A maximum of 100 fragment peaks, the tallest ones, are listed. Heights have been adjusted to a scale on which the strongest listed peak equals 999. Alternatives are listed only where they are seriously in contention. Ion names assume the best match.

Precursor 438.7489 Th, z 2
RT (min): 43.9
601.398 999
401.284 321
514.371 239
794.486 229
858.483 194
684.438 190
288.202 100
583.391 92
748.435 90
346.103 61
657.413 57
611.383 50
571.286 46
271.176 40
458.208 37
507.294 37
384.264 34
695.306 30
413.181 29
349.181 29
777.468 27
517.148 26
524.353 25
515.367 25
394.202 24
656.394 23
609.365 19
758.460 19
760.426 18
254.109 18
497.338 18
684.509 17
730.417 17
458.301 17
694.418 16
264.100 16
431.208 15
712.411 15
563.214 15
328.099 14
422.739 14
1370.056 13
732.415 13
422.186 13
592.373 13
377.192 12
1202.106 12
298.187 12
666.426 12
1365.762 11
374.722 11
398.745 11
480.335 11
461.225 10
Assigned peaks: y2-NH3 at 271.176; y2 at 288.202; b3-NH3 at 346.103; y6²⁺ at 374.722; y3-NH3 at 384.264; y3 at 401.284; b4-H2O at 458.208; y4-NH3 at 497.338; y4 at 514.371; b5-H2O at 571.286; y5-H2O at 583.391; y5 at 601.398; y6-CH4SO at 684.438; y6-H2O at 730.417; y6 at 748.435
Top hit: QM[Oxidation]SLLLR
Estimated probability: 99%
Runners-up: n/a
Modifications: oxidation on M2
Mass error: -7.6 ppm
Share of listed intensity explained: 66%
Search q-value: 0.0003
Protein: ATP synthase F(1) complex subunit alpha, mitochondrial (ATP5F1A, P25705)
Residues the ladder does not order: L6-R7

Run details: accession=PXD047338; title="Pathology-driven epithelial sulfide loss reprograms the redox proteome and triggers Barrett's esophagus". Sampled organism(s): Homo sapiens. Recorded for this sample: material: esophageal biopsy. Cleaved with trypsin. Recorded on timsTOF Pro 2.